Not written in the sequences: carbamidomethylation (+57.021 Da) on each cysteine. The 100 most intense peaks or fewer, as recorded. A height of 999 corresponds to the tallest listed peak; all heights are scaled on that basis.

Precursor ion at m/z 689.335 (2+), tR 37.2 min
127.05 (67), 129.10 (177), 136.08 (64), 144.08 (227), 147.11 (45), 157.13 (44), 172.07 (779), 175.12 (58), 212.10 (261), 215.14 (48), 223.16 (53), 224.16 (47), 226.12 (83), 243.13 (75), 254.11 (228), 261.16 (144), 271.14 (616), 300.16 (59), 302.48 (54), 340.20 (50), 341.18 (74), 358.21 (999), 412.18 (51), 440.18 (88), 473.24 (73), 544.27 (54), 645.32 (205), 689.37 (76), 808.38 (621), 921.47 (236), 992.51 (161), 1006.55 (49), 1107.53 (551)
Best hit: NGVDAIYTADPNK (high)
Modifications: none
Chemical formula: C59H92N16O22
Share of listed intensity explained: 89%
Bonds covered: 11 of 12
Protein match: UMP kinase (pyrH, A0ACD4B1L8)
Protein positions: 162-174
Precursor neutral mass: 1376.655 Da
Peaks accounted for: y1-H2O 129.10, imm Y 136.08, a2 144.08, y1 147.11, b2 172.07, int. PN 212.10, b3-NH3 254.11, y2 261.16, b3 271.14, int. DAI 300.16, y3-H2O 340.20, y3-NH3 341.18, y3 358.21, b5-NH3 440.18, y4 473.24, y5 544.27, y6 645.32, y7 808.38, y8 921.47, y9 992.51, y10 1107.53

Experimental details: Organism(s): Microbacterium sp. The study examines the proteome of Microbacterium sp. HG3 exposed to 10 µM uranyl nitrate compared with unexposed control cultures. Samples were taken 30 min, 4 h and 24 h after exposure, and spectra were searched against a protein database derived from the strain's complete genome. Recorded for this sample: strain: HG3. Proteolysis was carried out with trypsin. Recorded on Q Exactive HF.